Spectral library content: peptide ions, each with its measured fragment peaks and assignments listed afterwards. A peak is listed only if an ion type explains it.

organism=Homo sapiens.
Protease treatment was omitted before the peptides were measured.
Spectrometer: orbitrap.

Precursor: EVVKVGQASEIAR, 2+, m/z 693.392
mass 175.120 intensity 71 label y_1
mass 201.124 intensity 135 label a_2
mass 211.107 intensity 34 label b_2-H2O
mass 228.171 intensity 169 label VK internal
mass 229.119 intensity 238 label b_2
mass 246.157 intensity 21 label y_2
mass 310.177 intensity 23 label b_3-H2O
mass 327.239 intensity 18 label VVK internal
mass 328.186 intensity 77 label b_3
mass 359.241 intensity 24 label y_3
mass 456.284 intensity 47 label b_4
mass 537.340 intensity 112 label b_5-H2O
mass 555.351 intensity 124 label b_5
mass 575.313 intensity 27 label y_5
mass 628.875 intensity 16 label y_12²⁺
mass 646.354 intensity 81 label y_6
mass 774.403 intensity 70 label y_7
mass 831.432 intensity 1000 label y_8
mass 930.501 intensity 680 label y_9
mass 1058.601 intensity 598 label y_10
mass 1157.669 intensity 318 label y_11
mass 1385.786 intensity 834 label prec
Estimated confidence: 99%

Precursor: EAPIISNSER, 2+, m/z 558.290
mass 86.097 intensity 115 label Imm-L/I
mass 102.056 intensity 21 label a_1
mass 112.087 intensity 23 label Imm-R-NH3
mass 173.093 intensity 107 label a_2
mass 175.120 intensity 232 label y_1
mass 183.077 intensity 55 label b_2-H2O
mass 201.087 intensity 72 label b_2
mass 280.129 intensity 77 label b_3-H2O
mass 298.138 intensity 29 label b_3
mass 324.228 intensity 25 label PII internal
mass 393.212 intensity 58 label b_4-H2O
mass 505.237 intensity 70 label y_4
mass 592.269 intensity 649 label y_5
mass 705.353 intensity 1000 label y_6
mass 818.441 intensity 208 label y_7
mass 915.488 intensity 838 label y_8
Estimated confidence: 99%

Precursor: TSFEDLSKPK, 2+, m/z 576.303
mass 84.045 intensity 43 label Imm-E-H2O
mass 84.082 intensity 76 label Imm-K-NH3
mass 86.097 intensity 73 label Imm-L/I
mass 102.056 intensity 71 label Imm-E
mass 120.081 intensity 687 label Imm-F
mass 129.102 intensity 276 label y_1-H2O
mass 147.113 intensity 66 label y_1
mass 161.092 intensity 355 label a_2
mass 171.076 intensity 51 label b_2-H2O
mass 189.087 intensity 299 label b_2
mass 201.124 intensity 69 label LS internal
mass 207.113 intensity 138 label SF-CO internal
mass 216.135 intensity 149 label SK internal
mass 226.155 intensity 63 label y_2-H2O
mass 229.118 intensity 33 label DL internal
mass 235.108 intensity 69 label SF internal
mass 244.166 intensity 368 label y_2
mass 249.124 intensity 115 label FE-CO internal
mass 277.118 intensity 140 label FE internal
mass 318.145 intensity 164 label b_3-H2O
mass 372.261 intensity 73 label y_3
mass 392.145 intensity 138 label FED internal
mass 445.193 intensity 43 label EDLS internal
mass 459.293 intensity 161 label y_4
mass 505.228 intensity 20 label FEDL internal
mass 562.213 intensity 21 label b_5-H2O
mass 572.378 intensity 196 label y_5
mass 580.224 intensity 38 label b_5
mass 687.404 intensity 551 label y_6
mass 816.447 intensity 581 label y_7
mass 945.502 intensity 22 label y_8-H2O
mass 963.512 intensity 1000 label y_8
Estimated confidence: 99%